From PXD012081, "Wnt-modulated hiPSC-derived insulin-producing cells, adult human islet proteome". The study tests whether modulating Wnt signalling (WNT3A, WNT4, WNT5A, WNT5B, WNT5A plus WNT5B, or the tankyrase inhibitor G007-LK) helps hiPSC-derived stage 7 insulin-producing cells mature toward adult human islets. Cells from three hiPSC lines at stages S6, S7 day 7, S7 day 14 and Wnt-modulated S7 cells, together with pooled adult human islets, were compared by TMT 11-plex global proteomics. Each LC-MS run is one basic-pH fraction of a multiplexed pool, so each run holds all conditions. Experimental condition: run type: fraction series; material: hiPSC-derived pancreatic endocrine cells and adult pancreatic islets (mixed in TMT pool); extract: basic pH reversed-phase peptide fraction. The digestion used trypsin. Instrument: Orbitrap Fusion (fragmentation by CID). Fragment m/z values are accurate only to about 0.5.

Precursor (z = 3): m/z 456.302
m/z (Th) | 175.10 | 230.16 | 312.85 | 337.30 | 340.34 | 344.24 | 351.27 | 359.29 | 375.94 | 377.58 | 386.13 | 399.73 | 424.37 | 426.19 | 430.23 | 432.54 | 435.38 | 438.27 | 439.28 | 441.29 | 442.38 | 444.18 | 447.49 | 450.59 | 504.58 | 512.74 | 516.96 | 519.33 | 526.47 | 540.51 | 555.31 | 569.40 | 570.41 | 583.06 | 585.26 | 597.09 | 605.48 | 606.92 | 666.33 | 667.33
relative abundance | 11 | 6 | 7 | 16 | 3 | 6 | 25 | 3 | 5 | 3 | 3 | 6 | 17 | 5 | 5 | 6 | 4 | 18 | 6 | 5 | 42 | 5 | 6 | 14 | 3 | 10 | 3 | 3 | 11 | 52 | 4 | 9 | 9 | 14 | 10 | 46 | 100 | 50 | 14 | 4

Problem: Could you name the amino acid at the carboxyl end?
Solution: R, arginine.

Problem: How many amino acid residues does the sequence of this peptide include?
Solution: Length: 8 residues.

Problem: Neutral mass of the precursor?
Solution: With 1.00728 as the proton mass, (m/z − 1.00728) × 3 = 1365.884 Da.

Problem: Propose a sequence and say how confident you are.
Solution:
1. [TMT6plex]-NK[TMT6plex]PIPALR [secure]

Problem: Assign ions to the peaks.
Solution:
175.10,y1
344.24,b1
351.27,b2++
359.29,y3
450.59,precursor-H2O+++
512.74,y7++
540.51,b6++
569.40,y5
597.09,b7++
666.33,y6
667.33,y6 isotope

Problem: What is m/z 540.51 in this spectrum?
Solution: That peak, m/z 540.51, is b6++: the first 6 residues (NKPIPA), charge 2+.

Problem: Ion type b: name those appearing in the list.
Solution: b1, b2, b6 and b7.

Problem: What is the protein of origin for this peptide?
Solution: La-related protein 7 (LARP7, Q4G0J3), residues 206 to 213.